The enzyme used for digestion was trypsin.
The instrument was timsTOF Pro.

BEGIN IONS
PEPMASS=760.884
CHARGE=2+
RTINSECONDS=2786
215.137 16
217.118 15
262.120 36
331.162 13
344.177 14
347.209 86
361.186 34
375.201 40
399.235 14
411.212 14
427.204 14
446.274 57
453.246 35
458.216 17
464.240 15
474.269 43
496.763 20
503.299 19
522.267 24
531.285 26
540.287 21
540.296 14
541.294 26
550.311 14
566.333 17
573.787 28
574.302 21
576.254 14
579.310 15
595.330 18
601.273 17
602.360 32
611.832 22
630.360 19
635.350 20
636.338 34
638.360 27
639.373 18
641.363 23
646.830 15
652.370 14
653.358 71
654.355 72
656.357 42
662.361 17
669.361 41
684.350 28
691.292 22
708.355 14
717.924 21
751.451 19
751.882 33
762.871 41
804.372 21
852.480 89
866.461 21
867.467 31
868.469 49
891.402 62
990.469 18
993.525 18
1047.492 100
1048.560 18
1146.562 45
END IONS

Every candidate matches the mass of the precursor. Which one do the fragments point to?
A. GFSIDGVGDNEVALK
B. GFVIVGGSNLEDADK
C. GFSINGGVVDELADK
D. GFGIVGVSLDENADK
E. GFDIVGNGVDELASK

Candidate D. Count of matched b and y ions: 0 for A, 3 for B, 0 for C, 13 for D and 0 for E.

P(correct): 0.99
Fragment ions: 1047.492: y10, 347.209: a4, 891.402: y8, 446.274: a5, 1146.562: y11, 474.269: b5, 375.201: b4, 262.120: b3, 751.882: prec-H2O²⁺, 602.360: a7, 573.787: y11²⁺, 531.285: b6, 691.292: y6, 804.372: y7, 503.299: a6, 630.360: b7, 990.469: y9, 576.254: y5